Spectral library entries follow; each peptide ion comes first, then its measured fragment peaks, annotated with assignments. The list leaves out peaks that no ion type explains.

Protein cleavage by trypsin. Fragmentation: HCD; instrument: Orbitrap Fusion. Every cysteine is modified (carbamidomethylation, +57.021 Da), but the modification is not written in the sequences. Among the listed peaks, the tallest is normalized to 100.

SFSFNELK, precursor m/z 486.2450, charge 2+
120.0809	22	F immonium
129.1024	8	y1-H2O
130.0862	3	y1-NH3
147.1129	7	y1
207.1127	100	a2
235.1076	14	b2
242.1859	2	y2-H2O
260.1966	12	y2
349.1498	2	int(SFN)
371.2281	2	y3-H2O
391.1612	2	int(FNE)
478.1927	6	int(SFNE)
650.3508	10	y5
719.3706	3	y6-H2O
737.3820	46	y6
Confidence: 0.95